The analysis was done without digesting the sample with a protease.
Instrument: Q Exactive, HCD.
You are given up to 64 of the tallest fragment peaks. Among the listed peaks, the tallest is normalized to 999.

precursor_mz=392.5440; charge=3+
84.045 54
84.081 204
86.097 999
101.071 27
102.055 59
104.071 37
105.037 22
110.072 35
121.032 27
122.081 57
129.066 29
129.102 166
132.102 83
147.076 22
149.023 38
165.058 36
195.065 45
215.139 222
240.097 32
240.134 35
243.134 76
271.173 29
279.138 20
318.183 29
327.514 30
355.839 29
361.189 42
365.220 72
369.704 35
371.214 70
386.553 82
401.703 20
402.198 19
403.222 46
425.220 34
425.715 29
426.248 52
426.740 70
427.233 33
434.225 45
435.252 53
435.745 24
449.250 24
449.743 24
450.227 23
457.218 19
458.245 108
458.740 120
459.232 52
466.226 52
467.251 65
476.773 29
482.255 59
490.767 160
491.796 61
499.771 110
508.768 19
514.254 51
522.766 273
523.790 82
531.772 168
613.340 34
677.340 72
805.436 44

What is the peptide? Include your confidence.
LEQKNRQM[+15.9949]L 99%

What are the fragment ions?
84.045 Imm-E-H2O | 84.081 Imm-K-NH3 | 86.097 Imm-L/I | 101.071 Imm-Q | 102.055 Imm-E | 132.102 y1 | 215.139 a2 | 243.134 b2 | 279.138 y2 | 371.214 precursor-CH4SO 3+ | 403.222 y6 2+ | 435.252 y7-CH4SO 2+ | 449.250 b7 2+ | 458.740 y7-NH3 2+ | 467.251 y7 2+ | 499.771 y8-CH4SO 2+ | 514.254 b8-NH3 2+ | 522.766 b8 2+ | 531.772 y8 2+ | 613.340 y5-CH4SO | 677.340 y5 | 805.436 y6